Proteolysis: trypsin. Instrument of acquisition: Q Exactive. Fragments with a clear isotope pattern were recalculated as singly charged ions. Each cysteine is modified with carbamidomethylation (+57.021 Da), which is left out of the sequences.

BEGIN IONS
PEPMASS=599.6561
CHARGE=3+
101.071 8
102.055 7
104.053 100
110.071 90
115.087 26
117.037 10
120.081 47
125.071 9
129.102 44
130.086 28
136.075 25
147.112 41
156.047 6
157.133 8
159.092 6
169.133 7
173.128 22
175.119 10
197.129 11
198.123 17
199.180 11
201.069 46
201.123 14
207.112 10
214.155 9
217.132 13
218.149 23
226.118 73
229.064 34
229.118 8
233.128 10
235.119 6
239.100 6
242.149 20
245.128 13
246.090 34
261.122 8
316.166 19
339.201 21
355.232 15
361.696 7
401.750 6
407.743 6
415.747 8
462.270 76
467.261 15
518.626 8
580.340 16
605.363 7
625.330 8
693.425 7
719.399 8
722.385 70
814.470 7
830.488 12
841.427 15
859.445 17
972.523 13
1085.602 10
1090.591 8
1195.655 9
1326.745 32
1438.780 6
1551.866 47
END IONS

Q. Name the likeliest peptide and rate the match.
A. MNPQLQLLHPYPFAK
Chance of being right: 99%

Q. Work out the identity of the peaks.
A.
- 101.071: imm Q
- 104.053: imm M
- 110.071: imm H
- 120.081: imm F
- 129.102: y1-H2O
- 130.086: y1-NH3
- 136.075: imm Y
- 147.112: y1
- 198.123: internal PQ-CO
- 201.123: y2-NH3
- 214.155: internal QL-CO
- 217.132: internal PF-CO
- 218.149: y2
- 226.118: internal PQ
- 229.064: b2-NH3
- 233.128: internal PY-CO
- 235.119: internal HP
- 242.149: internal QL
- 245.128: internal PF
- 246.090: b2
- 261.122: internal PY
- 316.166: internal PFA
- 339.201: internal PQL
- 355.232: internal LQL
- 361.696: y6++
- 462.270: y4
- 467.261: internal PQLQ
- 580.340: internal PQLQL
- 625.330: y5
- 693.425: internal PQLQLL
- 719.399: y12-NH3++
- 722.385: y6
- 859.445: y7
- 972.523: y8
- 1085.602: y9
- 1326.745: y11
- 1551.866: y13

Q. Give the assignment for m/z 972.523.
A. m/z 972.523 represents y8, namely the last 8 residues (LHPYPFAK), charge 1+.

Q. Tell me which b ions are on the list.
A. b2.

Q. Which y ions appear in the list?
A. y1, y2, y4, y5, y6, y7, y8, y9, y11 and y13.

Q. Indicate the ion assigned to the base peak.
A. You are looking at imm M at m/z 104.053, which corresponds to the immonium ion of methionine.